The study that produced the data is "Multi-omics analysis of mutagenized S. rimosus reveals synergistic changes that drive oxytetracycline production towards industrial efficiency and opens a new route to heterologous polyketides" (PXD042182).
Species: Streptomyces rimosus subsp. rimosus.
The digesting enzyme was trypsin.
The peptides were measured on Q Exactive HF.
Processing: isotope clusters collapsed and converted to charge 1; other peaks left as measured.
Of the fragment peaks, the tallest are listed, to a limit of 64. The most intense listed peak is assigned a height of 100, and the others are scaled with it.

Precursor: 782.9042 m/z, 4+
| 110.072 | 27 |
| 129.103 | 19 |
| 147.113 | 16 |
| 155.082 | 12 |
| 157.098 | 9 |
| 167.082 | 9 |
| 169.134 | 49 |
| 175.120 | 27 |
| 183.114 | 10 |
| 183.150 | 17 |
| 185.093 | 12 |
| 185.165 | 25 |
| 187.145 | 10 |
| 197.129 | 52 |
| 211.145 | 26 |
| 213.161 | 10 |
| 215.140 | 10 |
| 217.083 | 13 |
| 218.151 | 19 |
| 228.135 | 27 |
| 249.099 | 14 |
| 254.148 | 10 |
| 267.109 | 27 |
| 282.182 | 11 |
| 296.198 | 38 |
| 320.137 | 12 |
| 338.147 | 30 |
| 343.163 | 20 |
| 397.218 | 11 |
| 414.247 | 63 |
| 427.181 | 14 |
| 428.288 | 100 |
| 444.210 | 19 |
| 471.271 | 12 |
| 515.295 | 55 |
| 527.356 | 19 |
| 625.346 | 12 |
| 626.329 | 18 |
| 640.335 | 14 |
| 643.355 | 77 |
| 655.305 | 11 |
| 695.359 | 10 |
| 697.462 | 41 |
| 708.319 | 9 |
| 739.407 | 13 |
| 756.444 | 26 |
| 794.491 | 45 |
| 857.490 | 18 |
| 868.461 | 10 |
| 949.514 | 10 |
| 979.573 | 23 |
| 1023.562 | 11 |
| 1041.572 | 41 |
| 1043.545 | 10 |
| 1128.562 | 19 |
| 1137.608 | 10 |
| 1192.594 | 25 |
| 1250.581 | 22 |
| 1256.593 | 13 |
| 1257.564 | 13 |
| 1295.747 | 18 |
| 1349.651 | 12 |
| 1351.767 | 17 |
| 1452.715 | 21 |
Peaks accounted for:
  110.072 Imm-H
  175.120 y1
  228.135 b2
  296.198 internal PVV
  343.163 b3
  397.218 y4-NH3
  414.247 y4
  427.181 b4-NH3
  444.210 b4
  515.295 y5
  625.346 y6-H2O
  626.329 y6-NH3
  640.335 b6
  643.355 y6
  739.407 b7
  756.444 y7
  857.490 y8
  1023.562 y10-H2O
  1041.572 y10
  1043.545 p³⁺
Peptide call: LNDTPVVVGAVAENQHQLSDPSTLQTPAAR 0.90
Modifications: none
Molecular formula: C133H218N40O47
Theoretical neutral mass: 3127.5898 Da
Bond coverage: 12 of 29
Protein match: PP2C-family Ser/Thr phosphatase (pstP1, A0ABY3Z268)
Location: 262-291
Organism: Streptomyces rimosus
Observed mass: 3127.588 Da
Stretches of unproven order: L1-N2, P5-V6, V8-D20, P21-S22, P27-A29